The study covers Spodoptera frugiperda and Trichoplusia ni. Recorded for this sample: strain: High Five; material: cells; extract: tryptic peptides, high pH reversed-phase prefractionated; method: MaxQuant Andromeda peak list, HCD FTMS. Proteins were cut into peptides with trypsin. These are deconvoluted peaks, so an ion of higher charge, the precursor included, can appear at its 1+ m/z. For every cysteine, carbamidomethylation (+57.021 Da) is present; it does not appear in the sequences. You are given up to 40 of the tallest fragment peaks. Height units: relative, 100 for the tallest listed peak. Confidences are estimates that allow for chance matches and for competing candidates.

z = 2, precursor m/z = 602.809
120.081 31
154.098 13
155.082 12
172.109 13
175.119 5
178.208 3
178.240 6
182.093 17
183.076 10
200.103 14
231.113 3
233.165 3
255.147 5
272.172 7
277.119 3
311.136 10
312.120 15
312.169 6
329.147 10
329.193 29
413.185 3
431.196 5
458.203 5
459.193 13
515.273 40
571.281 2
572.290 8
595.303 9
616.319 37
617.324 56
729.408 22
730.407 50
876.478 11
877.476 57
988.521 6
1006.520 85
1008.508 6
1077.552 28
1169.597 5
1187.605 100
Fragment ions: {"y1": 175.12, "y2": 272.17, "y3": 329.19, "y4": 515.27, "y5": 616.32, "y6": 729.41, "y7": 876.48, "b2": 200.10, "b3": 329.15, "y2-NH3": 255.15, "y3-NH3": 312.17, "b2-H2O": 182.09, "b2-NH3": 183.08, "b3-H2O": 311.14, "b3-NH3": 312.12, "b4-H2O": 458.20, "b4-NH3": 459.19, "b5-H2O": 571.28, "a2": 172.11, "immonium F": 120.08}
Matches:
* QAEFLTWGPR - secure
PTMs: none
Theoretical neutral mass: 1203.6037 Da
Intensity explained: 39%
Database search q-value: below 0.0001
Order taken from the database: Q1-A2